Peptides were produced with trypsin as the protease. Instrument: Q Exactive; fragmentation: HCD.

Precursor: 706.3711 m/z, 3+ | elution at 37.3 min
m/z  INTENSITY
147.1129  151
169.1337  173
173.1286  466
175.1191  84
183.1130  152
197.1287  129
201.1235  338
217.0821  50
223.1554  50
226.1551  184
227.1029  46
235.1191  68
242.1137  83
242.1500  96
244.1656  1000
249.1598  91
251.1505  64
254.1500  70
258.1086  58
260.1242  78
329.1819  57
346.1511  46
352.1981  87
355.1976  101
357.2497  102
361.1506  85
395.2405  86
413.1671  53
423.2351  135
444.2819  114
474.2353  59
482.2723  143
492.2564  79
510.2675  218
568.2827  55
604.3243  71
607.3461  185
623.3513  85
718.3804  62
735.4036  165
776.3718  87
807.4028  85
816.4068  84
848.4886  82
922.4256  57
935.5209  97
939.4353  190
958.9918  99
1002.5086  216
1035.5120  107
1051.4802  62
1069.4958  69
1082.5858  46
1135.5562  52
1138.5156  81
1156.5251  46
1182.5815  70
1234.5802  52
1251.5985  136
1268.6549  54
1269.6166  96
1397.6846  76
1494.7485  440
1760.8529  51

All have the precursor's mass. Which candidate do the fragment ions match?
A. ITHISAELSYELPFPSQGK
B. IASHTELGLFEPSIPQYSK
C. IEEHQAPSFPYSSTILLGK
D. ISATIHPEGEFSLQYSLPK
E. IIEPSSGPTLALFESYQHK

Final answer: D, ISATIHPEGEFSLQYSLPK.

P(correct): 0.99
Peak assignments:
* 147.1129 = y1
* 173.1286 = a2
* 183.1130 = b2-H2O
* 201.1235 = b2
* 223.1554 = internal IH-CO
* 226.1551 = y2-H2O
* 227.1029 = internal PE
* 235.1191 = internal HP
* 242.1137 = internal SAT-H2O
* 242.1500 = internal LQ
* 244.1656 = y2
* 251.1505 = internal IH
* 254.1500 = b3-H2O
* 260.1242 = internal SAT
* 329.1819 = internal SLQ
* 352.1981 = internal TIH
* 355.1976 = b4-H2O
* 357.2497 = y3
* 413.1671 = internal PEGE
* 423.2351 = internal ATIH
* 444.2819 = y4
* 607.3461 = y5
* 623.3513 = b6
* 718.3804 = y6-NH3
* 735.4036 = y6
* 807.4028 = y14-H2O^2
* 816.4068 = y14^2
* 848.4886 = y7
* 935.5209 = y8
* 958.9918 = y17^2
* 1002.5086 = y18^2
* 1035.5120 = b10
* 1082.5858 = y9
* 1182.5815 = b11
* 1251.5985 = b12-H2O
* 1268.6549 = y11
* 1269.6166 = b12
* 1397.6846 = y12
* 1494.7485 = y13
* 1760.8529 = b16